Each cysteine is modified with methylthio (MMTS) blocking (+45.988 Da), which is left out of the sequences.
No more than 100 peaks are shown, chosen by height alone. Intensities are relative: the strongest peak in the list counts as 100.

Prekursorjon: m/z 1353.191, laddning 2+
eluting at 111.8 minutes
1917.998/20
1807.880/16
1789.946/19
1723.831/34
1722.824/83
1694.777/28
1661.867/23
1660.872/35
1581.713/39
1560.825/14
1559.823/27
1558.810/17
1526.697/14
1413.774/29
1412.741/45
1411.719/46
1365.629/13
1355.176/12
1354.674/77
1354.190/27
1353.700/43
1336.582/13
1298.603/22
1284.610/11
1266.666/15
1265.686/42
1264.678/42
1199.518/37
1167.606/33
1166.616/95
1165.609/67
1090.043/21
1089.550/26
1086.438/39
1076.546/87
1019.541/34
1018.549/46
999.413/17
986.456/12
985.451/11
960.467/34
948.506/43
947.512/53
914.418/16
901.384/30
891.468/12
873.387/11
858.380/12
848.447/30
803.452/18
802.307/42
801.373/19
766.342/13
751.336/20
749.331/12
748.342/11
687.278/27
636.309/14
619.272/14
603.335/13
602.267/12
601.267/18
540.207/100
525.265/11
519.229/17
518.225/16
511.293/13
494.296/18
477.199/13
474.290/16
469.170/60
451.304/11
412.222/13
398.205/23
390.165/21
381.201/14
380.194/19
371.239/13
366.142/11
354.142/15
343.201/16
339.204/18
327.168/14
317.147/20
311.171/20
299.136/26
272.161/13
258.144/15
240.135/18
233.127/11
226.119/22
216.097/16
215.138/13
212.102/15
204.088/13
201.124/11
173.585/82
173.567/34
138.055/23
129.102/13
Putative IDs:
- VASALSPYEQTFFVFAGSSLEDVLK [90%]
Mods: none | Chemical formula: C126H189N27O39 | Monoisotopic mass: 2704.3636 Da | Intensity explained: 20% | Protein match: Transcobalamin-2 (Tcn2, O88968) | Species: Mus musculus | Residues whose order the peaks leave open: V1-S3, A4-T11, G17-S18, S19-L20, D22-K25
Matched peaks: y1-18 (129.102), b3-18 (240.135), b3 (258.144), b4-18 (311.171), y4 (474.290), b6-18 (511.293), y5 (603.335), y7 (803.452), y9 (947.512), y10 (1018.549), y11 (1165.609), y11 M+1 (1166.616), y12 (1264.678), y12 M+1 (1265.686), y14 (1558.810), y14 M+1 (1559.823), y14 M+2 (1560.825)

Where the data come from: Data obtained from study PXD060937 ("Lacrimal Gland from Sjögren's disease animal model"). Sample species: Mus musculus. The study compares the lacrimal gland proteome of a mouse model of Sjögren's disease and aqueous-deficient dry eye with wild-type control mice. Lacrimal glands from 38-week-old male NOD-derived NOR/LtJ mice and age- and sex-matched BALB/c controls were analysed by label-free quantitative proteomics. Experimental condition: material: lacrimal gland; strain: BALB/c; health: healthy control; time: 38 weeks of age; extract: urea lysate, S-Trap tryptic digest. Protease: trypsin. Instrument and fragmentation method: Orbitrap Fusion ETD, HCD.